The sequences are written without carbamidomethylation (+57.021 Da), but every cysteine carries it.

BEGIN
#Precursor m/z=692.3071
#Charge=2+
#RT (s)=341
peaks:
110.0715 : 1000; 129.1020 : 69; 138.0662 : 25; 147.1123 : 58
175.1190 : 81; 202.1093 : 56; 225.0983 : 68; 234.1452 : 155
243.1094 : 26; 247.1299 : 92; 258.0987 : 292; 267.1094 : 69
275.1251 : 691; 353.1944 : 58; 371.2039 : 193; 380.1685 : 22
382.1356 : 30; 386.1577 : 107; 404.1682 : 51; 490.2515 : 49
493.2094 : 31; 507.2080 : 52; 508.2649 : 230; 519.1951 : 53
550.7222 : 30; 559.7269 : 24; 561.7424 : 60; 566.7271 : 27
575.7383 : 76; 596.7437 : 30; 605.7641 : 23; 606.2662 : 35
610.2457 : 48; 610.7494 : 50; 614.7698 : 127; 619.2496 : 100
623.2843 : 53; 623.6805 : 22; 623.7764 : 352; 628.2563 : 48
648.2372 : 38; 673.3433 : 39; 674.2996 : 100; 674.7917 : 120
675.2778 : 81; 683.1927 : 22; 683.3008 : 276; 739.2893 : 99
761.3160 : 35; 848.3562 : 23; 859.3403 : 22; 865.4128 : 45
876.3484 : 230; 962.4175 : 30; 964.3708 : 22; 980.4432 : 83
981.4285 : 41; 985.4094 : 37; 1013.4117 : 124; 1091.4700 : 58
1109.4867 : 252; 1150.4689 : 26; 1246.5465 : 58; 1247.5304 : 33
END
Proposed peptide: HHEDEIDHHSK
ID confidence: almost certain, 99%
Calculated monoisotopic mass: 1382.5963 Da
Explained intensity: 79%
Neutral mass: 1382.600 Da
Assignments:
imm. H: 110.0715
b2+: 275.1251
y10++: 623.7764
p-H2O++: 683.3008
y9+: 1109.4867
b7+: 876.3484
y4+: 508.2649
y3+: 371.2039
y2+: 234.1452
y10-H2O++: 614.7698
b8+: 1013.4117
b3-H2O+: 386.1577
b10++: 619.2496
a2+: 247.1299
y8+: 980.4432
b9++: 575.7383
int(HE): 267.1094
y1-H2O+: 129.1020
int(HS): 225.0983
y1+: 147.1123
y3-H2O+: 353.1944
y10+: 1246.5465
y9-H2O+: 1091.4700
y5+: 623.2843
b4+: 519.1951
b8++: 507.2080
b3+: 404.1682
b10-H2O++ M+1: 610.7494
y4-H2O+: 490.2515
b10-H2O++: 610.2457
y7+: 865.4128
b5+: 648.2372
a8+: 985.4094
y5-NH3+: 606.2662
b6+: 761.3160
int(HED): 382.1356
b9-H2O++: 566.7271
b9+: 1150.4689
a7+: 848.3562

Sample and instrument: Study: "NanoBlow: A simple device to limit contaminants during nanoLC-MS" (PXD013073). Material from Mus musculus was analysed. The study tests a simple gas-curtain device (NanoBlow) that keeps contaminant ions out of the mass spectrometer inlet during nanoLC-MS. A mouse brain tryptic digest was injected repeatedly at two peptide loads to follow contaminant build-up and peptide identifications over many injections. Recorded for this sample: material: brain tryptic digest; dose: 500 ng peptide injected. For digestion, trypsin was used. Spectra were acquired by HCD fragmentation; the instrument was Q Exactive.